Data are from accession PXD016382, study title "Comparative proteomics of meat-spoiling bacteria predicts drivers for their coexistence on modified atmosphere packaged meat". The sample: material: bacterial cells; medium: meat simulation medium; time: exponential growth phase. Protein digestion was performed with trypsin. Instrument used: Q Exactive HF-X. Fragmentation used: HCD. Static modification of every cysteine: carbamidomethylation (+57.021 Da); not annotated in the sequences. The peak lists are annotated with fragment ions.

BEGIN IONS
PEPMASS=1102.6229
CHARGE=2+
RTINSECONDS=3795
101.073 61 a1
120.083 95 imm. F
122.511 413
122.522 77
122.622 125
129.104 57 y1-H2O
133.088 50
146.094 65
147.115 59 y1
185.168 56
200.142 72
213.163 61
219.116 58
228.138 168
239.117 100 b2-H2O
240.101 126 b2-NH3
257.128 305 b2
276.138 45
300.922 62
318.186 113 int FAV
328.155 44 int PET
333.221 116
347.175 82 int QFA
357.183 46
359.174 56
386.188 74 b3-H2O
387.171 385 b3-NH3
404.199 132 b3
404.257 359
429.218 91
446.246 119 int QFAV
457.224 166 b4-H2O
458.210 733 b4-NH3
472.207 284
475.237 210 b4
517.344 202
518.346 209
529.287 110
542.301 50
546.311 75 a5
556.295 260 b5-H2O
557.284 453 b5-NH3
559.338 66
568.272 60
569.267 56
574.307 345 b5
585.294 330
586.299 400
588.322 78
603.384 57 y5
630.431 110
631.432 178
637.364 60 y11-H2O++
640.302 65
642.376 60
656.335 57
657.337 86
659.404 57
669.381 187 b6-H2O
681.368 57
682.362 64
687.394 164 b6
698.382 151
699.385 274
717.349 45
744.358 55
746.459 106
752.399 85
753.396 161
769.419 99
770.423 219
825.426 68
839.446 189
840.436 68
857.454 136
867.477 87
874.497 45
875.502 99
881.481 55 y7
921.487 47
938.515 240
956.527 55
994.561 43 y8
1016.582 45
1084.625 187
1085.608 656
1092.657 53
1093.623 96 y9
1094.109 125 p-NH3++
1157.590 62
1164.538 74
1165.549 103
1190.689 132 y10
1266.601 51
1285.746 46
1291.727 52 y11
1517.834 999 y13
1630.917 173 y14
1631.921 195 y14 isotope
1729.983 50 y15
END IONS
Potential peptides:
1. QQFAVIPETPVLYDELTLK: high, 90%
Theoretical neutral mass: 2203.1776 Da
Bond coverage: 12 of 18
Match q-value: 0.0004
Order not fixed by the main ion series: P7-E8, Y13-D14, E15-L18